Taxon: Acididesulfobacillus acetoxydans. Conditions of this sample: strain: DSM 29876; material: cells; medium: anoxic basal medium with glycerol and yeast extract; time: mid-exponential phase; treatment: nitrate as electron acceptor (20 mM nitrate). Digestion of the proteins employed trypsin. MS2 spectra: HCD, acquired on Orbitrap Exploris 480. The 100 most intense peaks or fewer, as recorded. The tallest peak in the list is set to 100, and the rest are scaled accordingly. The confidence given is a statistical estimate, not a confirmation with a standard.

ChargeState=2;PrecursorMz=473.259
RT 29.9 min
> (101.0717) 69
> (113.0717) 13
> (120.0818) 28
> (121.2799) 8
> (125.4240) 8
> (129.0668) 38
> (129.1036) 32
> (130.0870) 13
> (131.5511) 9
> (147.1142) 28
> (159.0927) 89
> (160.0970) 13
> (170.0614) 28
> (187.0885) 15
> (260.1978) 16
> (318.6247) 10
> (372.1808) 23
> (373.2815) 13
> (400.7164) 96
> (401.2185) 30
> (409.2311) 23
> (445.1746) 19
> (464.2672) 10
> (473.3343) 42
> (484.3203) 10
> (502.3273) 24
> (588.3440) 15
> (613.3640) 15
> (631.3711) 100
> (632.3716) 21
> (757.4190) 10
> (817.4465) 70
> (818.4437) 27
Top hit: GAWEELLK, probability 99%
Formula: C44H68N10O13
Bond coverage: 6 of 7
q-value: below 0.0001
Source protein: 4Fe-4S binding domain protein (DEACI_1495, A0A8S0VX41)
Observed mass: 944.503 Da
Peak annotations: 101.07 a2, 129.07 b2, 129.10 y1-H2O, 130.09 y1-NH3, 147.11 y1, 159.09 imm. W, 160.10 imm. W+i, 260.20 y2, 372.18 int(EEL), 373.28 y3, 400.72 y6-NH3^2, 401.22 y6-NH3^2+i, 409.23 y6^2, 445.17 int(WEE), 484.32 y4-H2O, 502.33 y4, 613.36 y5-H2O, 631.37 y5, 632.37 y5+i, 817.45 y6, 818.44 y6+i